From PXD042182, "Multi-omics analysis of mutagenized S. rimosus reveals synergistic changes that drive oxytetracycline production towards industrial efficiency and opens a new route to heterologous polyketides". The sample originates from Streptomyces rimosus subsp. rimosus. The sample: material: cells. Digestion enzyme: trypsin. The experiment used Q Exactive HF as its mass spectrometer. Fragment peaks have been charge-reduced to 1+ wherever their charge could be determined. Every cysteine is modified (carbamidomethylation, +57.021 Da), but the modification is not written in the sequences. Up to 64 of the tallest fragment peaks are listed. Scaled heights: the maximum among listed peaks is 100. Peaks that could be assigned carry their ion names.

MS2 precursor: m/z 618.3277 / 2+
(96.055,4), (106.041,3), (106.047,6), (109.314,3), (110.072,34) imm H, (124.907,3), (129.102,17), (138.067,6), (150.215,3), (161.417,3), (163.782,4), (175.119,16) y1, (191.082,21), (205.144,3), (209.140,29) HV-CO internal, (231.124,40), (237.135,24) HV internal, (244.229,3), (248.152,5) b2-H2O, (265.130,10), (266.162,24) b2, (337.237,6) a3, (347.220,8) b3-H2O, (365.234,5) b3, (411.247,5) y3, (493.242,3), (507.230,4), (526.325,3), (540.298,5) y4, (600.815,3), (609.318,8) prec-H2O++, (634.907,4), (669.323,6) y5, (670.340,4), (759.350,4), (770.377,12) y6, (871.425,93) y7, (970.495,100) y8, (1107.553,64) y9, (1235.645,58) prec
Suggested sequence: KHVTTEEVHR
Assignment confidence: 0.99
Alternative assignments: none
PTMs: none; Chemical formula: C52H86N18O17; Calculated mass: 1234.6418 Da; Mass error: -0.8 ppm; Share of listed intensity explained: 76%; Bonds covered: 8 of 9; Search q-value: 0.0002; Taxon: Streptomyces rimosus; Neutral mass: 1234.641 Da